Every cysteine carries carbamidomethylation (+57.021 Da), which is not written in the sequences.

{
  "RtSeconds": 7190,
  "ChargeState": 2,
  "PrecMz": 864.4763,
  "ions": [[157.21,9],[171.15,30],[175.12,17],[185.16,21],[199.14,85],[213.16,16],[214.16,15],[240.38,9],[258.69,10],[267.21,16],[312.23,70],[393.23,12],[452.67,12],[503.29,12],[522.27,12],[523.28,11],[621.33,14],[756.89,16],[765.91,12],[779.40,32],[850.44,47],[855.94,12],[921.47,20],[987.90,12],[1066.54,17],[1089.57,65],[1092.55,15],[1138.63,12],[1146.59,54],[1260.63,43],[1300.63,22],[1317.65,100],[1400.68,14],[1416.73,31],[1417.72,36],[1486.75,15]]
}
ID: VVIVGNGPAAASAVEAFR [near certain, 99%]
PTMs: none | Calculated monoisotopic mass: 1726.9366 Da | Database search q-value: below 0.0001 | Source protein: NADH oxidase (nox, O67007) | Order not shown by the fragments: P8-A9, S12-A13, A16-F17
Annotation:
1317.65  y14+
199.14  b2+
312.23  b3+
1089.57  y11+
1146.59  y12+
850.44  y8+
1260.63  y13+
1417.72  y15+ 13C
779.40  y7+
1416.73  y15+
171.15  a2+
1300.63  y14-NH3+
185.16  internal VI-CO
921.47  y9+
175.12  y1+
756.89  y16-NH3++
213.16  internal VI
621.33  y5+
393.23  y3+
522.27  y4+

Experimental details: Sampled organism(s): Aquifex aeolicus. Sample details: strain: VF5; material: cells; medium: SME mineral medium with H2/CO2 and thiosulfate; time: late exponential phase; extract: soluble fraction. Protease for the digest: trypsin. Which instrument and fragmentation? Q Exactive and HCD.